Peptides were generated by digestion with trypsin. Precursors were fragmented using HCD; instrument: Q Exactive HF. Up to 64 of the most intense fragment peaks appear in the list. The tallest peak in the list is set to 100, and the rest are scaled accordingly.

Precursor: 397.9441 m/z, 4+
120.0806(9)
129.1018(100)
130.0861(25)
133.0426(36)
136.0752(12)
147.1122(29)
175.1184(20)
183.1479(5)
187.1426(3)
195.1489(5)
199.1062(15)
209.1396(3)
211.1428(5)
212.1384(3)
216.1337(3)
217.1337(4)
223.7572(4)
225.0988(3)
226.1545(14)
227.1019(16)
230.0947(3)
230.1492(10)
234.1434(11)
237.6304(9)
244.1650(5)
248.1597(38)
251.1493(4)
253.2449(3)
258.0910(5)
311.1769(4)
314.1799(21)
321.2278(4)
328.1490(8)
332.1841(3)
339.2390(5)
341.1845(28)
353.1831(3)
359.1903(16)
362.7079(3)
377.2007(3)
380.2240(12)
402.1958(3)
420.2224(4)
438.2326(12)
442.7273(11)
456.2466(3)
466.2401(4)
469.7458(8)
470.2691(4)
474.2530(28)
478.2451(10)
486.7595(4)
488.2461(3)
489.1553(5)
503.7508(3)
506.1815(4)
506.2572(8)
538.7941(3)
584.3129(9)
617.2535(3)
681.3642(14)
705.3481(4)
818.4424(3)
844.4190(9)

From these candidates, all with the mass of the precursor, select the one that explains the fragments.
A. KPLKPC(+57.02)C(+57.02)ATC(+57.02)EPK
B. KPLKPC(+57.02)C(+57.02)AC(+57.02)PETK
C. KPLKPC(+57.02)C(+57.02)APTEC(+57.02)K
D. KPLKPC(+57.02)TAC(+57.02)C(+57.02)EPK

The answer is B, KPLKPC(+57.02)C(+57.02)AC(+57.02)PETK.

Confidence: very strong, 99%
Peaks accounted for: 129.1018 [y1-H2O] | 130.0861 [y1-NH3] | 133.0426 [immonium C(cam)] | 147.1122 [y1] | 226.1545 [b2] | 230.1492 [y2-H2O] | 237.6304 [y4^2] | 248.1597 [y2] | 321.2278 [b3-H2O] | 328.1490 [int PET] | 339.2390 [b3] | 359.1903 [y3-H2O] | 362.7079 [b6^2] | 377.2007 [y3] | 442.7273 [b7^2] | 456.2466 [y4-H2O] | 474.2530 [y4] | 478.2451 [b8^2] | 489.1553 [int PC(+57.02)C(+57.02)A] | 617.2535 [y5-NH3]